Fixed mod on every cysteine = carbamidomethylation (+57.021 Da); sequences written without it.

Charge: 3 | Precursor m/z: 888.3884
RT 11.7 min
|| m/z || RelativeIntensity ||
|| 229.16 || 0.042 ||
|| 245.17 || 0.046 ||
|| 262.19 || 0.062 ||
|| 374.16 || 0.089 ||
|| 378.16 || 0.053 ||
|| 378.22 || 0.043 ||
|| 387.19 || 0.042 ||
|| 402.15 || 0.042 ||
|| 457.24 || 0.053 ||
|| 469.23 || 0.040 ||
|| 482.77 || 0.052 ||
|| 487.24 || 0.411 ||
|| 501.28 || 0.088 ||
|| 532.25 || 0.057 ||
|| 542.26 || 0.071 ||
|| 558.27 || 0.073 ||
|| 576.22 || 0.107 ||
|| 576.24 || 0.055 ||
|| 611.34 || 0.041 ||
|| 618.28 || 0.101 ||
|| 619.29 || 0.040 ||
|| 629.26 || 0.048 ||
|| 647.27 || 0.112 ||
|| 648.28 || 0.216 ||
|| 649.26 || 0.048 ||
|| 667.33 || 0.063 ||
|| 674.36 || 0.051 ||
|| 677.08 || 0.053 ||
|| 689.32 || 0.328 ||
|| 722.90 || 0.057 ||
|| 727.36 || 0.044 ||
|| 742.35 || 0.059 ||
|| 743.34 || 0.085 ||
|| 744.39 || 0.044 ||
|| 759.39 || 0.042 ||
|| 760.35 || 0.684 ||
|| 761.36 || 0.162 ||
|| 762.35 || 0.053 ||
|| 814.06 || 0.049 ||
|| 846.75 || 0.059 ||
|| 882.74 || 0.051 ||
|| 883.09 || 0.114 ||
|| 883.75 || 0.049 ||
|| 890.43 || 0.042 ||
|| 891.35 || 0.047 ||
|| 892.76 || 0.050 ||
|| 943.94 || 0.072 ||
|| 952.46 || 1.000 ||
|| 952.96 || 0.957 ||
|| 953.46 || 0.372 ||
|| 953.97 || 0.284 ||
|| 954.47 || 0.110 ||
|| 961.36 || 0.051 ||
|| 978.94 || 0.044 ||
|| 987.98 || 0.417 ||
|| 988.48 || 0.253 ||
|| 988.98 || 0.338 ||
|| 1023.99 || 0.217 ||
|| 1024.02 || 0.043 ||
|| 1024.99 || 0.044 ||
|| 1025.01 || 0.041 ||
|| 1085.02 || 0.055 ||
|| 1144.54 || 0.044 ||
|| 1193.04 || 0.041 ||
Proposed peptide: IDEEMAAPSSDGNAGDDNLREVN[Deamidated]SR
Assignment confidence: moderate
Lower-ranked matches: IDEEMAAPSSDGNAGDDNLR[Deamidated]EVNSR, very weak
The doubt is over which residue is modified.
Annotated peaks for the leading candidate:
ion	m/z
y_2	262.19
y_14 2+	759.39
y_19 2+	987.98
b_2	229.16
b_4	487.24
b_5	618.28
b_6	689.32
b_7	760.35
y_2-NH3	245.17
b_4-H2O	469.23
b_7-H2O	742.35
y_6-H2O or b_7-NH3	743.34
b_5 isotope	619.29

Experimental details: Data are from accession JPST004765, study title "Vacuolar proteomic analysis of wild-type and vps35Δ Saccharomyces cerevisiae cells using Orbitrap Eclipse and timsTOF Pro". The biological material was derived from Saccharomyces cerevisiae. Conditions of this sample: strain: BY4741; material: isolated vacuoles; genotype: vps35 deletion; time: stationary phase. Enzymatic digestion was performed using trypsin. The fragment scans are low resolution (about ±0.5 m/z).